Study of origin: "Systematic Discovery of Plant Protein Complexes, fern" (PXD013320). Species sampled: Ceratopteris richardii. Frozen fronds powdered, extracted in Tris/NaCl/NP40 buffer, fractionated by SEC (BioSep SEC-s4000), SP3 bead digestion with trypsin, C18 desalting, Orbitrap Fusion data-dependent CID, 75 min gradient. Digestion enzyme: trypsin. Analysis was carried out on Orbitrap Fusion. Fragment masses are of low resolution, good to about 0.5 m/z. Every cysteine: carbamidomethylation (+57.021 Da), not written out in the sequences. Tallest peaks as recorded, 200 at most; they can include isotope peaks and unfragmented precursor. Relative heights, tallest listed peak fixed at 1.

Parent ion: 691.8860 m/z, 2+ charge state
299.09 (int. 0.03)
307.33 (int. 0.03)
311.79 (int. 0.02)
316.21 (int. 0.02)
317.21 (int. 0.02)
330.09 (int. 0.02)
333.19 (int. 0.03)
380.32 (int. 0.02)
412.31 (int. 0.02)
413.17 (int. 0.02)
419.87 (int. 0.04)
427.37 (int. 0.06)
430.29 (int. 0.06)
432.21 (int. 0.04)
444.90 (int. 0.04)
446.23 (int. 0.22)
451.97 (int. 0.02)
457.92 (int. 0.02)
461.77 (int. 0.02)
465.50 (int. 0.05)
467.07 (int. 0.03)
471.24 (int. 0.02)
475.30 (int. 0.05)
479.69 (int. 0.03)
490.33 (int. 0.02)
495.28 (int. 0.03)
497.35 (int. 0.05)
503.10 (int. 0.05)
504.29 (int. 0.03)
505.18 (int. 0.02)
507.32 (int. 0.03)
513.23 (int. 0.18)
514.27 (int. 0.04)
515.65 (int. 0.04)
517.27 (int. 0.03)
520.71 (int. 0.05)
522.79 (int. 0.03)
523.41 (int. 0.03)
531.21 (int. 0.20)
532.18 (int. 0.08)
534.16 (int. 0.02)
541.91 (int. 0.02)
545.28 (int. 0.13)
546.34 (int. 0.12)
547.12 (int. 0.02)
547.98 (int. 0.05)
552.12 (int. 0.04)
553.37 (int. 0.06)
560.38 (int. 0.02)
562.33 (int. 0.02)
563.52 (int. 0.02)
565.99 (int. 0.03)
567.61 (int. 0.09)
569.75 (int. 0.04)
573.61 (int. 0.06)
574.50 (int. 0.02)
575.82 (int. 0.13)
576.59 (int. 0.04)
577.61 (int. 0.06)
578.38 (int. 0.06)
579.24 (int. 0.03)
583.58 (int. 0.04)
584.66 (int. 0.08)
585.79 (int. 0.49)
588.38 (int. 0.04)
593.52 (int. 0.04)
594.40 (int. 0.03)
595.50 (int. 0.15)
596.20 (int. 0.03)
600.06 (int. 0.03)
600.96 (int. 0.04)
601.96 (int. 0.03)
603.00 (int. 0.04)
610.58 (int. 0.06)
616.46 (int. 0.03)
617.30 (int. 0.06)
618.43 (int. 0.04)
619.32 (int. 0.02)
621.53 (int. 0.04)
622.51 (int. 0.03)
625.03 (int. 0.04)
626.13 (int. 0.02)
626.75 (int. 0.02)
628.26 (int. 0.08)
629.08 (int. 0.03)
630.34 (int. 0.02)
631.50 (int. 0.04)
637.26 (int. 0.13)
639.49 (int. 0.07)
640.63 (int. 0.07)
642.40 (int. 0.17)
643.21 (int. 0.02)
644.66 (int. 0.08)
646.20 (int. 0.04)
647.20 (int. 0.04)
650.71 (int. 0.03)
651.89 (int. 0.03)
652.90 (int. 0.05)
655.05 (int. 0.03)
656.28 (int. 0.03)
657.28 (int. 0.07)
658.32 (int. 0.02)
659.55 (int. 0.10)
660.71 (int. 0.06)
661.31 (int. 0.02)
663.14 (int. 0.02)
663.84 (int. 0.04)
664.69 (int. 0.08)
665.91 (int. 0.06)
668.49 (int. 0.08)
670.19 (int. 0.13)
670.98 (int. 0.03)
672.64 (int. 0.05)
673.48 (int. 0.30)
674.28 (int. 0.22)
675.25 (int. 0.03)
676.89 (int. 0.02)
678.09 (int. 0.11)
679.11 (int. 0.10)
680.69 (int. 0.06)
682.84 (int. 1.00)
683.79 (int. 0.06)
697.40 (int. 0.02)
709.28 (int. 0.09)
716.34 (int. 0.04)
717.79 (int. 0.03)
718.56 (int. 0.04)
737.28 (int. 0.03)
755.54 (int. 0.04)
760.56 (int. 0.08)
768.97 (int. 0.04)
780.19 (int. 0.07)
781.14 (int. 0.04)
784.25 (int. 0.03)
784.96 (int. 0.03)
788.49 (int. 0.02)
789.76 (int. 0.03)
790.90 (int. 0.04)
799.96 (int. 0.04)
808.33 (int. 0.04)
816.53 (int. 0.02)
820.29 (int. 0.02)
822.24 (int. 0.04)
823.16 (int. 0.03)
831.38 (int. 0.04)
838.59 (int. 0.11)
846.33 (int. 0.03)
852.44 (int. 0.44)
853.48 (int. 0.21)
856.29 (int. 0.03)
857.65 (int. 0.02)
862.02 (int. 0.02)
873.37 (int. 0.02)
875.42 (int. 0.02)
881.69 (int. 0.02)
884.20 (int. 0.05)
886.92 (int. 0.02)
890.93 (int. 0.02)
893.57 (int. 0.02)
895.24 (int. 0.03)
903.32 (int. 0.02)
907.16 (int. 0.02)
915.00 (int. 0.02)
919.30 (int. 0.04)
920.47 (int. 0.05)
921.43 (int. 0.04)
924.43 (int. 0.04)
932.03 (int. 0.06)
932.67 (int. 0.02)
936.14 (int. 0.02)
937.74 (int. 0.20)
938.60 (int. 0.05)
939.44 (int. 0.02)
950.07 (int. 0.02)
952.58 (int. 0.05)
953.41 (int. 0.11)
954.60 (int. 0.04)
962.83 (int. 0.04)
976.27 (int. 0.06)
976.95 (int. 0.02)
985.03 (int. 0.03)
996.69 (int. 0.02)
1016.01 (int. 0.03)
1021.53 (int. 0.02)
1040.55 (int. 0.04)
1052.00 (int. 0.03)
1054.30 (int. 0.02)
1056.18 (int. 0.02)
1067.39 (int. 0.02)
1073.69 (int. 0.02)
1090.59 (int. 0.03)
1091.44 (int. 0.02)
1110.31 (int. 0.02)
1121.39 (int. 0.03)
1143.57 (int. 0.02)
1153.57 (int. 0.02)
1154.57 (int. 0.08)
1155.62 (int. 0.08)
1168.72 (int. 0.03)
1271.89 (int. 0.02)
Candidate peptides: {"LTSQTPPIVPSSR": "99%"}
Precursor mass error: +0.7 ppm; Explained intensity: 27%; Protein: Nas2 N-terminal domain-containing protein (KP509_28G032000, A0A8T2RAV5); Position in protein: 123-135; Taxon: Ceratopteris richardii
Fragment annotation: 413.17 b4-NH3; 430.29 b4; 446.23 y4; 513.23 b5-H2O; 531.21 b5; 532.18 b5 iso1; 545.28 y5; 575.82 y11-H2O^2; 628.26 b6; 629.08 b6 iso1; 682.84 precursor-H2O^2; 838.59 b8; 852.44 y8; 853.48 y8 iso1; 920.47 b9-NH3; 953.41 y9; 954.60 y9 iso1